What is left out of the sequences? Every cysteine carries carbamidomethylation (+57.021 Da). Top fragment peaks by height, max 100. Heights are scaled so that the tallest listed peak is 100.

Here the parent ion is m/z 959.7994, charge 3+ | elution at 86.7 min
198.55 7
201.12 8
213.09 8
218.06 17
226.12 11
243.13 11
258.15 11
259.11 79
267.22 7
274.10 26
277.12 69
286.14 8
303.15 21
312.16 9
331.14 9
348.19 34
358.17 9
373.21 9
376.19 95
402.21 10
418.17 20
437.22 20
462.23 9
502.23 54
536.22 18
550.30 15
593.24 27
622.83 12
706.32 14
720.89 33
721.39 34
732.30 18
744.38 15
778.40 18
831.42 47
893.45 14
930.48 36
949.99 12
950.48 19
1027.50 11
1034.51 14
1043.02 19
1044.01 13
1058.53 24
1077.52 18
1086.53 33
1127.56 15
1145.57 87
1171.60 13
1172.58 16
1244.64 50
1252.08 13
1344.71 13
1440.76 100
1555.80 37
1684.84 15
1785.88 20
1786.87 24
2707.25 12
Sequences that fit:
* [+42.0106]-SFVCGISGELTEDPVVSQVSGHIFDR, probability 0.99
Mods: acetylation on the N-terminus; Chemical formula: C125H193N33O43S; Calculated monoisotopic mass: 2876.3651 Da; Bond coverage: 19 of 25; Observed mass: 2876.376 Da; Stretches of unproven order: S1-F2, G8-E9, P14-V15, G21-H22, F24-R26
Fragment assignments:
m/z 201.12: int. IS
m/z 213.09: int. DP
m/z 218.06: int. CG
m/z 243.13: int. EL
m/z 258.15: int. GIS
m/z 259.11: b2-H2O
m/z 274.10: int. SGE
m/z 277.12: b2
m/z 312.16: int. DPV
m/z 331.14: int. CGI
m/z 348.19: a3
m/z 358.17: b3-H2O
m/z 376.19: b3
m/z 418.17: int. CGIS
m/z 437.22: y3
m/z 536.22: b4
m/z 550.30: y4
m/z 593.24: b5
m/z 622.83: y11^2+
m/z 706.32: b6
m/z 720.89: y13^2+
m/z 721.39: y13^2+ 13C
m/z 744.38: y6
m/z 778.40: y14^2+
m/z 831.42: y7
m/z 893.45: y16^2+
m/z 930.48: y8
m/z 949.99: y17^2+
m/z 950.48: y17^2+ 13C
m/z 1034.51: y19-NH3^2+
m/z 1043.02: y19^2+
m/z 1058.53: y9
m/z 1077.52: y20-H2O^2+
m/z 1086.53: y20^2+
m/z 1127.56: y10-H2O
m/z 1145.57: y10
m/z 1244.64: y11
m/z 1440.76: y13
m/z 1555.80: y14
m/z 1684.84: y15
m/z 1785.88: y16
m/z 1786.87: y16 13C

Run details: Proteins were digested with trypsin. The method of fragmentation was HCD.